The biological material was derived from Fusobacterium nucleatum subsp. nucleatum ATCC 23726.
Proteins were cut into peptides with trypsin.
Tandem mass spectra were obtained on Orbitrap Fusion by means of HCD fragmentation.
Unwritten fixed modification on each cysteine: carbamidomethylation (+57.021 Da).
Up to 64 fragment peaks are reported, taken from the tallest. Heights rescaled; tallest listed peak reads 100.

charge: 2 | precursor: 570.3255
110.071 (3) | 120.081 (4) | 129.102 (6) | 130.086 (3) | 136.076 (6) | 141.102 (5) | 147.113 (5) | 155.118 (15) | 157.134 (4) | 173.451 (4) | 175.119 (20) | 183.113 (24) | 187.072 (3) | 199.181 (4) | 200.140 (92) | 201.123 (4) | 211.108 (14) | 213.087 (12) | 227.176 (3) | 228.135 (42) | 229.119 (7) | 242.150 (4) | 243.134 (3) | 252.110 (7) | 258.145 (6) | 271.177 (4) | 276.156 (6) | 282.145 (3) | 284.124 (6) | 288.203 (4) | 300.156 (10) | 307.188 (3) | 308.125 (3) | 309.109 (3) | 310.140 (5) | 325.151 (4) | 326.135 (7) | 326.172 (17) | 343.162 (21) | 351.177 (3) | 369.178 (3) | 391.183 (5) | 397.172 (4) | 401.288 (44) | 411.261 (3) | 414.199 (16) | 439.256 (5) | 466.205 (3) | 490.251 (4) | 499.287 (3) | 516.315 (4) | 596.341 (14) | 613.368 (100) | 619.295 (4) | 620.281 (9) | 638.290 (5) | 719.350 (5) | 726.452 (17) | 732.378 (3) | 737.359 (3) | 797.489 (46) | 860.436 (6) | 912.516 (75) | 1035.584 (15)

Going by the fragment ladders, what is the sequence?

With a charge of 2+, the precursor at m/z 570.3255 amounts to 1138.636 Da as a neutral molecule.

y series, C-terminal end first, starting from the mass of water plus a proton (19.018):
y1 175.119: +156.101 = R
y2 288.203: +113.084 = L/I
y3 401.288: +113.085 = L/I
y4 516.315: +115.027 = D
y5 613.368: +97.053 = P
y6 726.452: +113.084 = L/I
y7 797.489: +71.037 = A
y8 912.516: +115.027 = D
Whole peptide (MH+) minus the last y ion: 227.13 = a gap that could be A + R, or L/I + N, or Q + V

b ladder, read from the N-terminal end, beginning with a proton (1.007):
b2 228.135: +227.128 = a gap that could be A + R, or L/I + N, or Q + V
b3 343.162: +115.027 = D
b4 414.199: +71.037 = A

That gives {227.128}DALPDLLR; these steps do not settle the rest. L is written for L/I.

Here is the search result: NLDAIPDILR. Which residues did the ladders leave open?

The gap of 227.128 is NL, calculated 227.127.
Peptide mass: 1138.635 Da (calculated).

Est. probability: 99%
Ion assignments: 175.119 -> y(1), 187.072 -> int(DA), 199.181 -> int(IL-28), 200.140 -> a(2), 201.123 -> int(LD-28), 211.108 -> b(2)-17, 213.087 -> int(PD), 227.176 -> int(IL), 228.135 -> b(2), 229.119 -> int(LD), 271.177 -> y(2)-17, 288.203 -> y(2), 300.156 -> int(LDA), 307.188 -> y(5)(2+), 325.151 -> b(3)-18, 326.135 -> b(3)-17, 326.172 -> int(IPD), 343.162 -> b(3), 397.172 -> b(4)-17, 401.288 -> y(3), 414.199 -> b(4), 439.256 -> int(IPDI), 499.287 -> y(4)-17, 516.315 -> y(4), 596.341 -> y(5)-17, 613.368 -> y(5), 726.452 -> y(6), 797.489 -> y(7), 912.516 -> y(8)